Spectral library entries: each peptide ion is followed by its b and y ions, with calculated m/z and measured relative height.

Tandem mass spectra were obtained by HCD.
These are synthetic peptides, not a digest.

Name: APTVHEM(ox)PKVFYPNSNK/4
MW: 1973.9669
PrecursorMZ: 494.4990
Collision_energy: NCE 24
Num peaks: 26
147.113 6 y1
169.097 10 b2
280.145 45 y5++
348.188 10 y3
361.677 3 y6++
418.550 2 b11+++
435.211 2 y7++
462.231 19 y4
472.904 17 b12+++
504.253 4 b9++
505.255 5 b13+++
536.261 6 y13+++
543.269 4 b14+++
553.787 3 b10++
559.283 64 y5
569.284 8 y14+++
602.966 66 y15+++
627.321 19 b11++
635.315 100 b6
708.853 27 b12++
722.347 4 y6
735.358 3 y12++
782.350 2 b7
803.888 7 y13++
814.401 3 b14++
869.415 4 y7

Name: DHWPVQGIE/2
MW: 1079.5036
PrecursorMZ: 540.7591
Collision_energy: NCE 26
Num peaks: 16
148.060 62 y1
253.093 8 b2
261.145 12 y2
318.166 8 y3
382.180 6 b6++
410.690 45 b7++
439.172 35 b3
446.225 8 y4
467.233 5 b8++
536.225 4 b4
635.294 19 b5
642.346 1 y6
763.352 27 b6
820.374 100 b7
828.425 1 y7
933.458 28 b8

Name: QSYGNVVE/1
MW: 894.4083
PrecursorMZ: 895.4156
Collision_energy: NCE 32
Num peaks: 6
216.098 71 b2
247.129 71 y2
379.161 71 b3
550.226 100 b5
649.294 53 b6
748.362 47 b7

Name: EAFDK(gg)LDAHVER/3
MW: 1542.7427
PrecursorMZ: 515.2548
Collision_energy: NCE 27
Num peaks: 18
175.119 7 y1
201.087 18 b2
270.648 18 y4++
304.162 13 y2
306.167 73 y5++
348.155 2 b3
363.680 22 y6++
403.230 27 y3
420.222 45 y7++
540.289 16 y4
541.291 63 y8++
598.805 95 y9++
611.326 17 y5
672.339 100 y10++
707.857 13 y11++
726.353 28 y6
839.437 18 y7
933.431 3 b7

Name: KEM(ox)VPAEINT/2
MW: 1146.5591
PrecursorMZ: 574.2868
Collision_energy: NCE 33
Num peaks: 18
120.066 40 y1
234.108 56 y2
258.145 9 b2
301.154 10 b5++
336.673 3 b6++
347.193 5 y3
401.194 7 b7++
405.180 11 b3
457.736 1 b8++
504.249 67 b4
547.272 1 y5
601.301 5 b5
644.325 14 y6
672.339 29 b6
743.393 5 y7
801.381 100 b7
914.465 43 b8
1028.508 5 b9

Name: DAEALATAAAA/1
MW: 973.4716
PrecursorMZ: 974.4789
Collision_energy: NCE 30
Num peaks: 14
161.092 2 y2
187.071 14 b2
232.129 3 y3
303.166 2 y4
316.114 38 b3
387.151 100 b4
404.214 2 y5
475.251 2 y6
500.235 56 b5
571.272 52 b6
672.320 26 b7
743.357 21 b8
814.394 17 b9
885.431 2 b10

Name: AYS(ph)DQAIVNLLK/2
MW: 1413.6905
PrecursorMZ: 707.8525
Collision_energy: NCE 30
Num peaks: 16
147.113 31 y1
235.108 26 b2
260.197 26 y2
373.281 10 y3
402.106 9 b3
487.324 52 y4
517.133 6 b4
586.392 80 y5
645.192 4 b5
699.476 69 y6
716.229 7 b6
770.513 100 y7
829.313 4 b7
898.572 32 y8
1013.599 20 y9
1180.597 30 y10

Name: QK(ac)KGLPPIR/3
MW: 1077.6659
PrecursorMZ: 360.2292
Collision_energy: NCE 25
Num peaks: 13
175.119 12 y1
193.132 2 y3++
241.658 83 y4++
288.203 7 y2
299.171 2 b2
347.716 3 b6++
385.256 100 y3
390.758 2 y7++
475.811 3 y8++
482.309 100 y4
484.288 7 b4
597.372 12 b5
652.414 3 y6

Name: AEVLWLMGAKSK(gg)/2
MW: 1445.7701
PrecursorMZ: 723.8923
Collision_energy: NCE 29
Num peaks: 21
201.087 61 b2
261.156 12 y1
300.155 96 b3
348.188 22 y2
413.239 38 b4
476.283 28 y3
517.776 4 y8++
547.320 16 y4
574.318 3 y9++
599.319 29 b5
604.341 83 y5
623.852 2 y10++
688.374 2 y11++
712.403 16 b6
735.382 100 y6
843.443 7 b7
848.466 92 y7
1034.545 72 y8
1147.629 20 y9
1186.629 2 b11
1246.698 4 y10